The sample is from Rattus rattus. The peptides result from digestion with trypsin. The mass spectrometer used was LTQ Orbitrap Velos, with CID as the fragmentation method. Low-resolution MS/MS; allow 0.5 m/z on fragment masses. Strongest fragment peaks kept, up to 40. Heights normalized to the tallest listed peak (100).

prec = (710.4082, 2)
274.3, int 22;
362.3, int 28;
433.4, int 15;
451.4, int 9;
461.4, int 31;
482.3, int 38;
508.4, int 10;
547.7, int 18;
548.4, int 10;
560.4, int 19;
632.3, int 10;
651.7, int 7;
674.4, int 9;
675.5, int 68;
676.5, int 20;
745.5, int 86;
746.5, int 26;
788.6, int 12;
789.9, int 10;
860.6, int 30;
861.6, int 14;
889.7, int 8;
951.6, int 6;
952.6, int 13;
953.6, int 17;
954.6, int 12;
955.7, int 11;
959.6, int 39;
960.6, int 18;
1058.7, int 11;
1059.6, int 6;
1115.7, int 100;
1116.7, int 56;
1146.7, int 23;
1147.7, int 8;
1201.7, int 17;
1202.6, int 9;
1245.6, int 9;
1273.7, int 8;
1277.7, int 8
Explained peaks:
y2 +VR	274.3
y5 +TQE	632.3
y6 +L	745.5
y7 +D	860.6
y8 +V	959.6
y9 +V	1058.7
b1 +[iTRAQ8plex]-G	362.3
b2 +V	461.4
b3 +V	560.4
b4 +D	675.5
b5 +L	788.6
b6 +T	889.7
b8 +QE	1146.7
a2	433.4
b4 isotope	676.5
y6 isotope	746.5
y7 isotope	861.6
y8 isotope	960.6
y9 isotope	1059.6
b8 isotope	1147.7
Call: [iTRAQ8plex]-GVVDLTQEVR (prob. 0.99)
Precursor mass error: -1.2 ppm
Explained intensity: 57%
Bonds covered: 7 of 9
Precursor neutral mass: 1418.802 Da
Residues whose order the peaks leave open: Q7-E8, V9-R10